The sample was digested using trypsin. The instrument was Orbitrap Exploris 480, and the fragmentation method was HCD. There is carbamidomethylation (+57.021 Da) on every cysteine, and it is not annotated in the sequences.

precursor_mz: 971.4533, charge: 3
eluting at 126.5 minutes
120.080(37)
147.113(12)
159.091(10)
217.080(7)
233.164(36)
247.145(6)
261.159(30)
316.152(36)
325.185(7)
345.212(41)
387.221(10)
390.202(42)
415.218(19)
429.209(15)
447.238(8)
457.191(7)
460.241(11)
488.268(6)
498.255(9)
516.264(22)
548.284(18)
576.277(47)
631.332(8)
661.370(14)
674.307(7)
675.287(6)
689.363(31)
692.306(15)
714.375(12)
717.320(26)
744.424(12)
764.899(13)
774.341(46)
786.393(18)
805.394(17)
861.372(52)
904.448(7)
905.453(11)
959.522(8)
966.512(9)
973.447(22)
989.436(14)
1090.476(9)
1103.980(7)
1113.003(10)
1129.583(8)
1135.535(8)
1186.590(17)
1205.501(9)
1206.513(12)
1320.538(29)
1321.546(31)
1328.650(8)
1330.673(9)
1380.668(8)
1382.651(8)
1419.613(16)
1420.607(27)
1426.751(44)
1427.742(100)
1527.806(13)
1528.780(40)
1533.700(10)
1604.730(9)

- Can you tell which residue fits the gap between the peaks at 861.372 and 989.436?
  The step is 128.064; glutamine (Q) has residue mass 128.059 and matches it.

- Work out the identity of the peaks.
  147.113: y1 +K, 345.212: y3 +PT, 460.241: y4 +D, 717.320: y6 +PC, 774.341: y7 +G, 861.372: y8 +S, 989.436: y9 +Q, 1090.476: y10 +T, 1205.501: y11 +D, 1320.538: y12 +D, 1419.613: y13 +V, 261.159: b2 +FI, 390.202: b3 +E, 576.277: b4 +W, 689.363: b5 +I, 1380.668: b12, 1103.980: y21-NH3 2+, 233.164: a2, 548.284: a4, 661.370: a5, 217.080: internal-DT, 429.209: internal-IEW, 120.080: immonium F, 159.091: immonium W, 1206.513: y11 isotope, 1321.546: y12 isotope, 1420.607: y13 isotope

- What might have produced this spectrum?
  FIEWIPMGSTFAIVDDTQSGPCDPTK (prob. 99%)

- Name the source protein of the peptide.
  Glycosyltransferase (pssI, Q1MD40, Rhizobium johnstonii), residues 135 to 160; number of other genes with the same peptide: 8.

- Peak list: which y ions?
  y1, y3, y4, y6, y7, y8, y9, y10, y11, y12 and y13.

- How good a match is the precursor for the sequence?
  Error -0.9 ppm vs. calculated m/z 971.4542.

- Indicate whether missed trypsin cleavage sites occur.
  No.